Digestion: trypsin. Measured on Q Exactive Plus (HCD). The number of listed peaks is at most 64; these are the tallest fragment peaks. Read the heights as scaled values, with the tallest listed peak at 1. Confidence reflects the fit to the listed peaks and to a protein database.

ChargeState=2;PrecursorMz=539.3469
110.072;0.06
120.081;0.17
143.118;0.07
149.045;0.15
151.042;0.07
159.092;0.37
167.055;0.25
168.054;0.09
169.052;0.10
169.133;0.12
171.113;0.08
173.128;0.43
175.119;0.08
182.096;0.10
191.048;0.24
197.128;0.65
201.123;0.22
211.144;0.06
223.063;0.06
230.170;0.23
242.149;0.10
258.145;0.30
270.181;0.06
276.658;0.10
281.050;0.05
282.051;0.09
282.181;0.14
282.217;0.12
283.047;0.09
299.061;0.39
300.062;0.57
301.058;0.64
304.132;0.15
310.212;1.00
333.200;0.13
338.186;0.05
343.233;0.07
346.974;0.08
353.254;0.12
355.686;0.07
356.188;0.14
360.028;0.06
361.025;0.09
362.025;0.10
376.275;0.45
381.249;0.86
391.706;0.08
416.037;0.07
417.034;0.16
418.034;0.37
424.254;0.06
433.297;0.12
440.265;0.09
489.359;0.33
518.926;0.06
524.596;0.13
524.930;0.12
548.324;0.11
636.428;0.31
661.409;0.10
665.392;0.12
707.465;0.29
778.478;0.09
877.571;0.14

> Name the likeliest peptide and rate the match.
TVGLAFLK(tmt)
Confidence: 99%

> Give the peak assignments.
376.275 -> y1 | 489.359 -> y2 | 636.428 -> y3 | 707.465 -> y4 | 877.571 -> y6 | 201.123 -> b2 | 258.145 -> b3 | 424.254 -> b5-H2O | 173.128 -> a2 | 242.149 -> int. GLA | 270.181 -> int. VGL | 120.081 -> immonium F | 230.170 -> whole tag

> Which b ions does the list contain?
b2 and b3.